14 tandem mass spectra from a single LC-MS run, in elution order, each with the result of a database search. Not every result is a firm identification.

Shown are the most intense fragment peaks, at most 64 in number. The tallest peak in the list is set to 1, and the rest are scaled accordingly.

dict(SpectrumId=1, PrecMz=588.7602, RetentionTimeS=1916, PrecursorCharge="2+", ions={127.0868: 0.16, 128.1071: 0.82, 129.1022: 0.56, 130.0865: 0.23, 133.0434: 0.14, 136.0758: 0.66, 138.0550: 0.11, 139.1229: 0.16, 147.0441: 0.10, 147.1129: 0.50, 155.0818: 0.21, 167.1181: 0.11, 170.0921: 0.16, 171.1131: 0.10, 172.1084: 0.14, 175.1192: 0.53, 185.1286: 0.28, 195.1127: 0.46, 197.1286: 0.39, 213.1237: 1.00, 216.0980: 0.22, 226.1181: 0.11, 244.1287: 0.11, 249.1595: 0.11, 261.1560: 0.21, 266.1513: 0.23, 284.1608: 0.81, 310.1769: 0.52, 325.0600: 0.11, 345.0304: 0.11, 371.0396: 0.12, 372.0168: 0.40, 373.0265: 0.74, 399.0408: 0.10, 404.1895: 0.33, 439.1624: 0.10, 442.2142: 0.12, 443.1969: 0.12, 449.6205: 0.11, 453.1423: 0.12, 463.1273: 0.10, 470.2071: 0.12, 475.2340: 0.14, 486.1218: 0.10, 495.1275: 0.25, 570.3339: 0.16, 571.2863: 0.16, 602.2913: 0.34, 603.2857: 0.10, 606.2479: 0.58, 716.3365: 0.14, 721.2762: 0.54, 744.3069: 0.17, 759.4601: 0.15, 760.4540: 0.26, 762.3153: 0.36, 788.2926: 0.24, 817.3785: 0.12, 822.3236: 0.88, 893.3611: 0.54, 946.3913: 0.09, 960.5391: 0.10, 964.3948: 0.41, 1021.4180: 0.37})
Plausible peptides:
* [Acetyl]-LGAATDSDNDR, probability 80%
* something unlisted, probability 20%
Labelled peaks: {"b2": 213.1237, "y7": 822.3236, "a1": 128.1071, "b3": 284.1608, "y5": 606.2479, "y6": 721.2762, "y8": 893.3611, "y1": 175.1192, "b2-H2O": 195.1127, "y9": 964.3948, "y10": 1021.4180, "y3": 404.1895, "a2": 185.1286, "b3-H2O": 266.1513, "AAT internal": 244.1287, "AAT-H2O internal": 226.1181, "y9-H2O": 946.3913}

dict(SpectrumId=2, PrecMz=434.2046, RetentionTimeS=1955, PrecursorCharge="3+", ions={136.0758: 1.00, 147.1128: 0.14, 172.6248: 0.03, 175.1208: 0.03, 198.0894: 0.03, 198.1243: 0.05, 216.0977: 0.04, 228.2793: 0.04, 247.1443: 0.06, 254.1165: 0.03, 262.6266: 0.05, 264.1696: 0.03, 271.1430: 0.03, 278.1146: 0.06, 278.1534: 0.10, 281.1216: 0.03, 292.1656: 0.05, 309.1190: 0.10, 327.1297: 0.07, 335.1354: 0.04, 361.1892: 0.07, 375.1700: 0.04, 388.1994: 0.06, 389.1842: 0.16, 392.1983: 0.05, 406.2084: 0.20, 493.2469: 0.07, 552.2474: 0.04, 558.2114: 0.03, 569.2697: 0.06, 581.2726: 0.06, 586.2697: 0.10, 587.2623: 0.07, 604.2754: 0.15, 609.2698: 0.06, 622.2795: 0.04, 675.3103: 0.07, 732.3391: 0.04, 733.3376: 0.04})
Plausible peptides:
* KYNYGAE[Dehydrated]TNMK, probability 80%
* KYNYGAET[Dehydrated]NMK, probability 10%
These differ only in where the modification sits.
Labelled peaks, taking the likeliest candidate: {"imm(Y)": 136.0758, "b3": 406.2084, "b3-NH3": 389.1842, "y5": 604.2754, "y1": 147.1128, "y2": 278.1534, "E[Dehydrated]TN-H2O internal": 309.1190, "y5-H2O": 586.2697, "y4": 493.2469, "y6": 675.3103, "E[Dehydrated]TN internal": 327.1297, "b5-NH3": 609.2698, "b4": 569.2697, "YN internal": 278.1146, "b3-H2O": 388.1994, "y3": 392.1983, "b2": 292.1656, "y7": 732.3391, "NYG internal": 335.1354, "TN internal": 216.0977, "y3-NH3": 375.1700, "b4-NH3": 552.2474, "a2": 264.1696, "TN-H2O internal": 198.0894}

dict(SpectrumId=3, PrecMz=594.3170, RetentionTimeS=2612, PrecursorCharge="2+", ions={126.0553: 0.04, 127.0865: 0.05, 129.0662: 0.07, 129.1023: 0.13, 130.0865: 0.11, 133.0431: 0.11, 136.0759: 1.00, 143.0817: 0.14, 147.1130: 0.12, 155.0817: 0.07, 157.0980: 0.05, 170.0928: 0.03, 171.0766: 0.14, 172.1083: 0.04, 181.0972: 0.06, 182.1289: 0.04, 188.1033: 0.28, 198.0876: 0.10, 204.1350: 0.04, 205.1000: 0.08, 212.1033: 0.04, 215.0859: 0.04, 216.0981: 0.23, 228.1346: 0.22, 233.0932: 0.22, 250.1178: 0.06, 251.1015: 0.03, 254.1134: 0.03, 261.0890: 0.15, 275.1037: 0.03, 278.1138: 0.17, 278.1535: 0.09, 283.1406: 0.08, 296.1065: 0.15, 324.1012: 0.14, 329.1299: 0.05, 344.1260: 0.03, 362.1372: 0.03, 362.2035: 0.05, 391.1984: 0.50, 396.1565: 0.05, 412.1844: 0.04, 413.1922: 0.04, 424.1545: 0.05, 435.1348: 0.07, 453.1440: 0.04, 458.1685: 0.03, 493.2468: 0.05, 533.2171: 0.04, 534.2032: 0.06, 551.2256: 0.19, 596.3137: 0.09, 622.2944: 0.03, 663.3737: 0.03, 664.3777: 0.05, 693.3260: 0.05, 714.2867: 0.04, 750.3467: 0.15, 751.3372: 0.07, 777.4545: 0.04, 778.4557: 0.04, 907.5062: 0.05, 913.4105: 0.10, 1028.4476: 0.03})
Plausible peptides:
* [Delta:H(2)C(2)]-AGQEISTISQK, probability 40%
* something unlisted, probability 60%
Labelled peaks: {"y1-H2O": 129.1023, "y1": 147.1130, "y1-NH3": 130.0865, "b3": 283.1406, "b2": 155.0817, "a2": 127.0865, "y3": 362.2035, "b4": 412.1844, "y6": 663.3737}

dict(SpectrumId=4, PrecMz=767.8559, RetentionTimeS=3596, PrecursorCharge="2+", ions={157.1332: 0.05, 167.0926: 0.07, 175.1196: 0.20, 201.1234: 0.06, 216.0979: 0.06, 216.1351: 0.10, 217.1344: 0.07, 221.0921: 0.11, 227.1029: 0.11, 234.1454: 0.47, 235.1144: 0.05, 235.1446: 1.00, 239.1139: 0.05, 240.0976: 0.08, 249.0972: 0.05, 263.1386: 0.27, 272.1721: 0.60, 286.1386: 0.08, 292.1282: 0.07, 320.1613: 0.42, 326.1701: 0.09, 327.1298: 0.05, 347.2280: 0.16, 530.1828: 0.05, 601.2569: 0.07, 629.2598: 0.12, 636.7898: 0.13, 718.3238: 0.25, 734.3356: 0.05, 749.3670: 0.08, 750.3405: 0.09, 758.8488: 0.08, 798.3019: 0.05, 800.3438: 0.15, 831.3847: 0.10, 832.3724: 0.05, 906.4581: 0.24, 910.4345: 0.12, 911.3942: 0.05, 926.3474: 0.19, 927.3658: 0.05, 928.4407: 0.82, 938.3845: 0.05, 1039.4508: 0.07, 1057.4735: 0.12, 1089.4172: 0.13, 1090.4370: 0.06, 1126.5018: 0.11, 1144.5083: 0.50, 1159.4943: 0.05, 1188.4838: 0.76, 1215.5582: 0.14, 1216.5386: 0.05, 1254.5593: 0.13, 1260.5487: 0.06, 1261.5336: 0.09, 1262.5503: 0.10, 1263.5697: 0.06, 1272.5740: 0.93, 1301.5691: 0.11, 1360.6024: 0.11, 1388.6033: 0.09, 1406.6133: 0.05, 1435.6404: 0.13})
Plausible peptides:
* VYGASEPPSYDLSK + a sodium ion in place of a proton (+21.982 Da) (site open), probability 90%
Labelled peaks: {"a2": 235.1446, "y12": 1272.5740, "y8": 928.4407, "b11": 1188.4838, "y10": 1144.5083, "y2": 234.1454, "b3": 320.1613, "b2": 263.1386, "y13++": 718.3238, "y3": 347.2280, "y11": 1215.5582, "y13": 1435.6404, "y12++": 636.7898, "y12-H2O": 1254.5593, "y9": 1057.4735, "y8-H2O": 910.4345, "YG internal": 221.0921, "y10-H2O": 1126.5018, "EP internal": 227.1029, "b12": 1301.5691, "a13": 1360.6024, "y2-H2O": 216.1351, "y7": 831.3847, "b13": 1388.6033, "prec-H2O++": 758.8488, "YGA internal": 292.1282, "GAS internal": 216.0979, "LS internal": 201.1234, "y6": 734.3356}

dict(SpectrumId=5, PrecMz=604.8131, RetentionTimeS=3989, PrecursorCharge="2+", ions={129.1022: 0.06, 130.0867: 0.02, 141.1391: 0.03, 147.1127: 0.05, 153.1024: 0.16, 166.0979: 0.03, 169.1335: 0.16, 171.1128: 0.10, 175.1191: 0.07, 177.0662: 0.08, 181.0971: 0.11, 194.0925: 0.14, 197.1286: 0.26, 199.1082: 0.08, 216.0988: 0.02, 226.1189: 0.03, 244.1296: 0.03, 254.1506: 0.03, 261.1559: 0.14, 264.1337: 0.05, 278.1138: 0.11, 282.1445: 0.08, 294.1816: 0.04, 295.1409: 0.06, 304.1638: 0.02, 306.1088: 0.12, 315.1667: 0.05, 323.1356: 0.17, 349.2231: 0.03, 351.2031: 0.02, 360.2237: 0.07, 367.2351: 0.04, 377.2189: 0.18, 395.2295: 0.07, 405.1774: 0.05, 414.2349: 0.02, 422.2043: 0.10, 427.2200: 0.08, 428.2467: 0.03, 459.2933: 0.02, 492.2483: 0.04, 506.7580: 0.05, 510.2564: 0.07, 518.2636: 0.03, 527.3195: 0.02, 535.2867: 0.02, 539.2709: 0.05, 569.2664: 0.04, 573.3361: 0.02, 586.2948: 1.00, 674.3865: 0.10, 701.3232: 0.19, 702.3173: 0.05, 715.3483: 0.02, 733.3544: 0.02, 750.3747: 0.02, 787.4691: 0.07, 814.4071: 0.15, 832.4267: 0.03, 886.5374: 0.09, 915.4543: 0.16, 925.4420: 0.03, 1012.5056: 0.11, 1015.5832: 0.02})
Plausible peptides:
* [Delta:H(2)C(2)]-LGPTLDPANER, probability 85%
* something unlisted, probability 15%
Labelled peaks: {"y5": 586.2948, "b2": 197.1286, "y6": 701.3232, "b4-H2O": 377.2189, "a2": 169.1335, "y8": 915.4543, "y7": 814.4071, "PT-H2O internal": 181.0971, "y9": 1012.5056, "PT-CO internal": 171.1128, "PT internal": 199.1082, "PTLD internal": 427.2200, "b4": 395.2295, "y1": 175.1191, "y9++": 506.7580, "a4": 367.2351, "y5-NH3": 569.2664, "b3": 294.1816, "y2": 304.1638}

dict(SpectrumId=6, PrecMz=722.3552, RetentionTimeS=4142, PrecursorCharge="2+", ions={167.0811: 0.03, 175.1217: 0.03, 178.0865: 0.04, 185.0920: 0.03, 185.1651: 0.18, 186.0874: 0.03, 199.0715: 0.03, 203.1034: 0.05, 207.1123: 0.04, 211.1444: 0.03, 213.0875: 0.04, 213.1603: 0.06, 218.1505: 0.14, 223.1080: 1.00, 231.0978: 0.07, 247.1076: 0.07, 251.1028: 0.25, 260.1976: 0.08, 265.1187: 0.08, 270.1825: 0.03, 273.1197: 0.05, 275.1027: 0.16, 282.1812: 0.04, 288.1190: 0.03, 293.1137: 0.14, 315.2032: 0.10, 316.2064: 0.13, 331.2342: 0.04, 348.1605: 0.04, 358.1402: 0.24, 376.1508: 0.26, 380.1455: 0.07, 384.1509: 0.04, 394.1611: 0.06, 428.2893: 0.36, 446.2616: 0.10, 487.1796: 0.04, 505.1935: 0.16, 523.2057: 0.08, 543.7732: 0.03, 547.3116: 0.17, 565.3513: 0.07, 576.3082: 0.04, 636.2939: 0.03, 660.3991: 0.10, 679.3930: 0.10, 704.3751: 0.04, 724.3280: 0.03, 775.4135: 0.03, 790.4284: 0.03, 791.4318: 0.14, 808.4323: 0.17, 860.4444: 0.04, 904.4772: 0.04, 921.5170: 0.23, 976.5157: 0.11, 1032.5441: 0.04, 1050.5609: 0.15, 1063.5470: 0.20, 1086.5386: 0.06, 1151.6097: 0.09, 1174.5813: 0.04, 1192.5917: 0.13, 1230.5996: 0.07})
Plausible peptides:
* [Formyl]-YTTELENHPLAK, probability 85%
* YT[Formyl]TELENHPLAK, probability 5%
These differ only in where the modification sits.
Labelled peaks, taking the likeliest candidate: {"y4": 428.2893, "b3-H2O": 376.1508, "y8": 921.5170, "y7": 808.4323, "b4-H2O": 505.1935, "b2-H2O": 275.1027, "y9": 1050.5609, "b2": 293.1137, "y2": 218.1505, "y6": 679.3930, "y10": 1151.6097, "b4": 523.2057, "a2": 265.1187, "y5": 565.3513, "b3": 394.1611, "y3": 331.2342, "y9-H2O": 1032.5441, "y10++": 576.3082, "PLA internal": 282.1812, "b5": 636.2939, "y7-H2O": 790.4284}

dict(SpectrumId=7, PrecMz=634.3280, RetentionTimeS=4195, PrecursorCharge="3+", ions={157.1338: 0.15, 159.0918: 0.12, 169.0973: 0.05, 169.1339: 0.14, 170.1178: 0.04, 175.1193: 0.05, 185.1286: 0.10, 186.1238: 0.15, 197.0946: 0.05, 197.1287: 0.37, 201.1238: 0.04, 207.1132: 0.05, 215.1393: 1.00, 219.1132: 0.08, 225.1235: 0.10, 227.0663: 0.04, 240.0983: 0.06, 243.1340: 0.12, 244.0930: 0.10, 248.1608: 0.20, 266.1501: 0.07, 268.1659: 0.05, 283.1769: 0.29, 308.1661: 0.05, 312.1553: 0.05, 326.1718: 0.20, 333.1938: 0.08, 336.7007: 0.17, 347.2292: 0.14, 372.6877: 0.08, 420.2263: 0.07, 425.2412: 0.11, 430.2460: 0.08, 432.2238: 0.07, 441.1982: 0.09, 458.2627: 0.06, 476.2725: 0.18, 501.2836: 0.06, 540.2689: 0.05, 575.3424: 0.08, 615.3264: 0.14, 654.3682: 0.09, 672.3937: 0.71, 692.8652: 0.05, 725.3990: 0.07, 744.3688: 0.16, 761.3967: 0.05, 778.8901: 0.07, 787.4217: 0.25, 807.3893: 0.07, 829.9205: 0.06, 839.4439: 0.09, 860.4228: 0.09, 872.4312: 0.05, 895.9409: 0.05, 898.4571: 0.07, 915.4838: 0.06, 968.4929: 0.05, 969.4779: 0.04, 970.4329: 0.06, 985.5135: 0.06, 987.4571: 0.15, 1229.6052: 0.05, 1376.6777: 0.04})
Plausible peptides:
* ELPK[Carbamidomethyl]FANEQDPVEVTK, probability 70%
* something unlisted, probability 30%
Labelled peaks: {"a2": 215.1393, "y6": 672.3937, "PV internal": 197.1287, "PK[Carbamidomethyl] internal": 283.1769, "y7": 787.4217, "y2": 248.1608, "PVE internal": 326.1718, "y4": 476.2725, "y6++": 336.7007, "PK[Carbamidomethyl]FANE internal": 744.3688, "y3": 347.2292, "PK[Carbamidomethyl]FAN internal": 615.3264, "PV-CO internal": 169.1339, "b2": 243.1340, "PVEV internal": 425.2412, "NE internal": 244.0930, "b2-H2O": 225.1235, "DPVE internal": 441.1982, "b5-H2O": 654.3682, "b7-H2O": 839.4439, "y5": 575.3424, "FA internal": 219.1132, "K[Carbamidomethyl]F internal": 333.1938, "PK[Carbamidomethyl]F internal": 430.2460, "b7-H2O++": 420.2263, "b6-H2O": 725.3990, "y8-NH3": 898.4571, "y14++": 829.9205, "y8": 915.4838, "y4-H2O": 458.2627, "PK[Carbamidomethyl]FA internal": 501.2836, "DPV internal": 312.1553, "b8-H2O": 968.4929, "y11": 1229.6052, "VT internal": 201.1238, "b8-NH3": 969.4779, "y12": 1376.6777}

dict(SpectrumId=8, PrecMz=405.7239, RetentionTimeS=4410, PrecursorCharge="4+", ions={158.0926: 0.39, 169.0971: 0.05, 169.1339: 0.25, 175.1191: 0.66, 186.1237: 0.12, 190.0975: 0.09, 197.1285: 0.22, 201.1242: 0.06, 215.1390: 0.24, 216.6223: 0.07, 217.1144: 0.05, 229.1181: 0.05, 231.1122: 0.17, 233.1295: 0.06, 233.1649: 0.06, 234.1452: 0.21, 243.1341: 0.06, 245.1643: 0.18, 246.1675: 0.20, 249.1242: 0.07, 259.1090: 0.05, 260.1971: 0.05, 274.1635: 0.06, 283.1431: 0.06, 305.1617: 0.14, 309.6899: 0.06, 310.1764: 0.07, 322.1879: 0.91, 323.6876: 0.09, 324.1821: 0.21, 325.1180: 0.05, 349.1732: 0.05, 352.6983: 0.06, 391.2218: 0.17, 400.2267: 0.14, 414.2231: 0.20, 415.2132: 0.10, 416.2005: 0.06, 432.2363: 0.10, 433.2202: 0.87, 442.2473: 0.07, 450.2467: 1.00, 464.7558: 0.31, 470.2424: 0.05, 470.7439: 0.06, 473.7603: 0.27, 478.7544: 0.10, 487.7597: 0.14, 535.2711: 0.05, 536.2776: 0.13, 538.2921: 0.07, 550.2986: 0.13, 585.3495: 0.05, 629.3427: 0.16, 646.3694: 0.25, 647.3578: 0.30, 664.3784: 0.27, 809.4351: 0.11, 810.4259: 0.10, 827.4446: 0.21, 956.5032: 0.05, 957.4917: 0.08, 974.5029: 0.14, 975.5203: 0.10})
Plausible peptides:
* EIVK[Carbamidomethyl]HYFPVQFR, probability 35%
* EIVKH[Carbamidomethyl]YFPVQFR, probability 20%
* [Carbamidomethyl]-EIVKHYFPVQFR, probability 15%
* something unlisted, probability 30%
These differ only in where the modification sits.
Labelled peaks, taking the likeliest candidate: {"y3": 450.2467, "y2": 322.1879, "y3-NH3": 433.2202, "y1": 175.1191, "y1-NH3": 158.0926, "b5-NH3": 647.3578, "b5": 664.3784, "y5": 646.3694, "PV-CO internal": 169.1339, "a2": 215.1390, "PV internal": 197.1285, "b5-NH3++": 324.1821, "b6": 827.4446, "b6++": 414.2231, "y5-NH3": 629.3427, "b7++": 487.7597, "b7": 974.5029, "y2-NH3": 305.1617, "b6-H2O": 809.4351, "y3-H2O": 432.2363, "y7++": 478.7544, "y5++": 323.6876, "b7-NH3": 957.4917, "b2": 243.1341, "y7-NH3++ isotope": 470.7439, "y3-NH3++": 217.1144, "y7": 956.5032, "y7-NH3++": 470.2424}

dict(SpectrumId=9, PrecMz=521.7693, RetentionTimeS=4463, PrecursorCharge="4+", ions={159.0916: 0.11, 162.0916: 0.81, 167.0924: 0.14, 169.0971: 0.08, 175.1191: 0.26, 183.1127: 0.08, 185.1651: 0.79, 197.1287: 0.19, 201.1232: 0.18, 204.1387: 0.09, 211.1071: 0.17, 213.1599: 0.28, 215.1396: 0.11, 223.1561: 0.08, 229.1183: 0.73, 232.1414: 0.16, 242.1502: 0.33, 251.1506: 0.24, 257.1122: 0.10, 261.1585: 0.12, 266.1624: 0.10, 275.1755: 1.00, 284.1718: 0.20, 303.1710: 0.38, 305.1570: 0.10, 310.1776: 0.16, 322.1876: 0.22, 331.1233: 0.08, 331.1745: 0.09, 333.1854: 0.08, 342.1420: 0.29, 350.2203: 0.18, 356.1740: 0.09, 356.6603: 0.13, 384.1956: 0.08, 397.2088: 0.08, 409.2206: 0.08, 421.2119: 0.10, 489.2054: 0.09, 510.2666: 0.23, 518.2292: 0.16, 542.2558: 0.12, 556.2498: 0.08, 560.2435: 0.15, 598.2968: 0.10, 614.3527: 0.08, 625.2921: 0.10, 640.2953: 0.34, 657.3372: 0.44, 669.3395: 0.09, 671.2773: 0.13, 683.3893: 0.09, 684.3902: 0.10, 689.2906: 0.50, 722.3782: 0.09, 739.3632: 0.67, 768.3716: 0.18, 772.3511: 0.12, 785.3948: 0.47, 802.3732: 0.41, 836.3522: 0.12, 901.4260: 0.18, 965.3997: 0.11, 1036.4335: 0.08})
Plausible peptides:
* IVLHVKEDLAEFM[Oxidation]EEHK isolated at M+1, probability 99%
Labelled peaks: {"a2": 185.1651, "y5": 689.2906, "y16+++": 657.3372, "y13-NH3++": 802.3732, "b2": 213.1599, "y2": 284.1718, "VLH internal": 350.2203, "y5-H2O": 671.2773, "y4": 542.2558, "y6": 836.3522, "y7": 965.3997, "y5-CH4SO": 625.2921, "y2-H2O": 266.1624, "y8": 1036.4335}

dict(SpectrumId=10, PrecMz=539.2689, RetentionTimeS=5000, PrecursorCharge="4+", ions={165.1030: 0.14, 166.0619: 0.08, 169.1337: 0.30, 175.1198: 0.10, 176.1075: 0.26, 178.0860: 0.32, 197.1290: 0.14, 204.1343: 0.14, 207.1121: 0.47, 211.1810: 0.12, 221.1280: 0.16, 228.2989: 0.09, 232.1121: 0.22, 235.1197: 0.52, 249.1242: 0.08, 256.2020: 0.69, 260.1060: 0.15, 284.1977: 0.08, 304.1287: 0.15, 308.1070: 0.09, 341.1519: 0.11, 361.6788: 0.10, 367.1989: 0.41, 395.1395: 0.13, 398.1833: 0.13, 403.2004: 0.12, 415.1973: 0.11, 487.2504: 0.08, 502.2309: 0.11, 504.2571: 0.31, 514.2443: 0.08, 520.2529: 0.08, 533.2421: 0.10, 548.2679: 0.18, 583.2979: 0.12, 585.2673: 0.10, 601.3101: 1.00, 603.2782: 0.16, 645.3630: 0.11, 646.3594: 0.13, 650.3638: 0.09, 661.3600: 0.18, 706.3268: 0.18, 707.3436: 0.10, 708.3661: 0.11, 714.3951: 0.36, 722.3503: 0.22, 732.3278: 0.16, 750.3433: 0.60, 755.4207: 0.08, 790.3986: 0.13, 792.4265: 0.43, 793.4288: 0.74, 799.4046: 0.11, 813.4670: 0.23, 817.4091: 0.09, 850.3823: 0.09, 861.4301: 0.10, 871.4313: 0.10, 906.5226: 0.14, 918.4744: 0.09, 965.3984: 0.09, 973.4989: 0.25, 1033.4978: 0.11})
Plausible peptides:
* FTDRETPVSFC[Carbamidomethyl]VLPHYGK isolated at M+1, probability 99%
Labelled peaks: {"y5": 601.3101, "b6": 750.3433, "y3": 367.1989, "y6": 714.3951, "y4": 504.2571, "y8": 973.4989, "y7": 813.4670, "a6": 722.3503, "b6-H2O": 732.3278, "a2": 221.1280, "y2": 204.1343, "SFC[Carbamidomethyl] internal": 395.1395, "PHY internal": 398.1833, "y10+++": 403.2004, "b7-H2O++": 415.1973, "TDRE internal": 502.2309, "b9": 1033.4978, "y14++": 817.4091, "y8++": 487.2504, "b2": 249.1242, "b4": 520.2529}

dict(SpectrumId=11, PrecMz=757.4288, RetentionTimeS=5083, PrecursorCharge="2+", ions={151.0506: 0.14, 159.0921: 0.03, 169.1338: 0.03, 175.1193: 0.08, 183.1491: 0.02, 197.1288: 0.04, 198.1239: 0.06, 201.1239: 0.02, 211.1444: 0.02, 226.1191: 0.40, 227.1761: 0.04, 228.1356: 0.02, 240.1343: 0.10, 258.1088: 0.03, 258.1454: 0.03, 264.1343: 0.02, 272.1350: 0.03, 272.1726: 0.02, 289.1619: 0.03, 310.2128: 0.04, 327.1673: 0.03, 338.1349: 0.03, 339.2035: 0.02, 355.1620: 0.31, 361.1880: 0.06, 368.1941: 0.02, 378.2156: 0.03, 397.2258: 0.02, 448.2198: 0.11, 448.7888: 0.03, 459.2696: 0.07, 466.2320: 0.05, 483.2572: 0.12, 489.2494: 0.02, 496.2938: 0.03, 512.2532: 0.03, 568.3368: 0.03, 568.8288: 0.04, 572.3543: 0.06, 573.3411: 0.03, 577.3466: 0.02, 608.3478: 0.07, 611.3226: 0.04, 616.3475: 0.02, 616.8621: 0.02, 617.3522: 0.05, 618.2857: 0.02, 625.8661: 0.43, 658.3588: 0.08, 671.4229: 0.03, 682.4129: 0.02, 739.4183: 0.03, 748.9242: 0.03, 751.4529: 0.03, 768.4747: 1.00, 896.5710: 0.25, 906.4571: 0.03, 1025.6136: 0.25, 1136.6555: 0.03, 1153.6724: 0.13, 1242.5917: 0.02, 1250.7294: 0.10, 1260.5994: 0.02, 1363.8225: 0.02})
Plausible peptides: no confident match

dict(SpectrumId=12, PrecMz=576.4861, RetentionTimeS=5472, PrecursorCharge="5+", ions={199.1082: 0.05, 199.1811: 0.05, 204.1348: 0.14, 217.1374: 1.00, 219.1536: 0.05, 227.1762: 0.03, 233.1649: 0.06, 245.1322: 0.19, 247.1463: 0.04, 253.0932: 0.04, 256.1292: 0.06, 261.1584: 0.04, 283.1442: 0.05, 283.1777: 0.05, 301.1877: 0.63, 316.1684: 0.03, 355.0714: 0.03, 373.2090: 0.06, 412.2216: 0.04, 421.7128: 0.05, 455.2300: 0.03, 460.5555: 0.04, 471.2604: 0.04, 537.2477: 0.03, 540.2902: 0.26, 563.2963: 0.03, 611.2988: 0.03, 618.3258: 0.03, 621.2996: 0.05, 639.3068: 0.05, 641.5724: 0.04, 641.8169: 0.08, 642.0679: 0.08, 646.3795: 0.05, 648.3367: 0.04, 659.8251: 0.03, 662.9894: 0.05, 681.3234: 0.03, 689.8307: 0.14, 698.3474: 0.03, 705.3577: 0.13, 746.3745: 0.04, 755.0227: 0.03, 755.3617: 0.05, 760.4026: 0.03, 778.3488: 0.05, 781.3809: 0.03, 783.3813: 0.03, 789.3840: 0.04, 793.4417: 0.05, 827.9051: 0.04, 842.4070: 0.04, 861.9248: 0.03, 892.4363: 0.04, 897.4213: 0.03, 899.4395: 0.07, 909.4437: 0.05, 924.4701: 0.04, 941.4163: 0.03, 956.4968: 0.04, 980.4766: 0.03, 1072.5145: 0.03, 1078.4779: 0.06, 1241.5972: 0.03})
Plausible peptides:
* MIAPTSK[Carbamidomethyl]FYQYIHDQVGHGAFEPGK, probability 65%
* something unlisted, probability 35%
Labelled peaks: {"a2": 217.1374, "y3": 301.1877, "b2": 245.1322, "y13++": 689.8307, "y2": 204.1348, "y7": 705.3577, "y9": 899.4395, "y8++": 421.7128, "PT internal": 199.1082, "y12++": 621.2996, "y3-H2O": 283.1777, "y4-H2O": 412.2216, "y15++": 827.9051, "y14++": 746.3745, "y6": 648.3367, "PTSK[Carbamidomethyl] internal": 471.2604, "HD internal": 253.0932, "b23+++": 892.4363, "b3": 316.1684, "y12": 1241.5972, "PTSK[Carbamidomethyl]F internal": 618.3258, "y13-NH3++": 681.3234}

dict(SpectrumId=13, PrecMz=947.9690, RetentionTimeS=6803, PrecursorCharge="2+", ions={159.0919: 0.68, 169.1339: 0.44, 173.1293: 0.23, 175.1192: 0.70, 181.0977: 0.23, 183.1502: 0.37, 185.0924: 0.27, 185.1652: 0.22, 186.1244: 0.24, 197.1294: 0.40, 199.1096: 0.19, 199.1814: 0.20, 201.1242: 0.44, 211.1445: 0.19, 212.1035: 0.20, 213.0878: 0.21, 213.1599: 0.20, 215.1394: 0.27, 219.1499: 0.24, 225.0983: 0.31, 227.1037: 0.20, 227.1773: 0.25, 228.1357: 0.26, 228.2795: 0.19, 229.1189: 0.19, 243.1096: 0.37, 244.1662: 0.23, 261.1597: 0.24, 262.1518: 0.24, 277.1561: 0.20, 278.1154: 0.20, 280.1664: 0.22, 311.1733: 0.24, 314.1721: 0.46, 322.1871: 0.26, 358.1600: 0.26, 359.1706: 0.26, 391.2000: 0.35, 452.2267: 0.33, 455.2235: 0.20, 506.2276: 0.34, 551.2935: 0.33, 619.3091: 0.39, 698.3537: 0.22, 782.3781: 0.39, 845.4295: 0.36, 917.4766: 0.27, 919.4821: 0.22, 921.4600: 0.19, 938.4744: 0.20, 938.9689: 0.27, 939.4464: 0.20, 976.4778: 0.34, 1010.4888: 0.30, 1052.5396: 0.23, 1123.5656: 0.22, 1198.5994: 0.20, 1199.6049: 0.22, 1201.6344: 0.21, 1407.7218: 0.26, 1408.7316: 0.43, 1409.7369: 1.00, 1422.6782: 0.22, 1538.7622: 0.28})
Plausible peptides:
* EPVFNANIDLYLDFD[Dehydrated]K, probability 40%
* something unlisted, probability 60%
Labelled peaks: {"y5": 619.3091, "y6": 782.3781, "y3": 391.2000, "y4": 506.2276, "y8": 1010.4888, "prec-H2O++": 938.9689, "y9": 1123.5656, "b2": 227.1037, "prec-NH3++": 939.4464, "a2": 199.1096}

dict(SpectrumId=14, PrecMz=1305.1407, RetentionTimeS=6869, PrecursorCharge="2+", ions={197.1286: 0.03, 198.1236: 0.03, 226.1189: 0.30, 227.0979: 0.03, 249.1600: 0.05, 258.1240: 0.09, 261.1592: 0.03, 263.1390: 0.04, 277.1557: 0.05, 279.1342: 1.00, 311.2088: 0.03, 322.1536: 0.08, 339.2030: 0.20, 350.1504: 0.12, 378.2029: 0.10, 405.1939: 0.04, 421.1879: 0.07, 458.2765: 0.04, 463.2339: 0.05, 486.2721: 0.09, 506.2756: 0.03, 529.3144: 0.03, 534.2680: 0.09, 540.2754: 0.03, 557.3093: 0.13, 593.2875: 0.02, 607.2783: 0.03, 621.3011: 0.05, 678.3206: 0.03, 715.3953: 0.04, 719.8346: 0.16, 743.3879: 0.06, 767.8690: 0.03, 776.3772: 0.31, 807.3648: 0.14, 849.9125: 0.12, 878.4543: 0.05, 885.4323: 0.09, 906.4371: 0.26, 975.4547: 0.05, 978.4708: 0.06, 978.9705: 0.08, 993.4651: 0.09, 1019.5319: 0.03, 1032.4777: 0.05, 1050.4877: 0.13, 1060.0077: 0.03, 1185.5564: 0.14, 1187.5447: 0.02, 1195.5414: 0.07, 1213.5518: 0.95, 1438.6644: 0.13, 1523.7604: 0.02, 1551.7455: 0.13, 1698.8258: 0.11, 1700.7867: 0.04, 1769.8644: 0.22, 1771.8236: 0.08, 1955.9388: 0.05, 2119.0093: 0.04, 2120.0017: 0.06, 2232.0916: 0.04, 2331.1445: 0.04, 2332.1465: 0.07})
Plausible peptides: not identified

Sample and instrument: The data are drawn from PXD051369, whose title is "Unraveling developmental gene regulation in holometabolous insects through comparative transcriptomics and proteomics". The sample under study is from Bombyx mori. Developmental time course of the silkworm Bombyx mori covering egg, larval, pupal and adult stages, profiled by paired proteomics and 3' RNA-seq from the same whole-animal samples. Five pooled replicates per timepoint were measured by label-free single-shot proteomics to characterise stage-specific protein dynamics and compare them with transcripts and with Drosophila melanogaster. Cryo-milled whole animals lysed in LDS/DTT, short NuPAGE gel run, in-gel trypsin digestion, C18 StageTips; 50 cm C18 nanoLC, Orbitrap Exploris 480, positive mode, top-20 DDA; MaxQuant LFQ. Sample details: material: whole animal; time: egg, freshly laid (white); stage: egg. Proteins were subjected to digestion with trypsin. Run on Orbitrap Exploris 480, fragmented with HCD.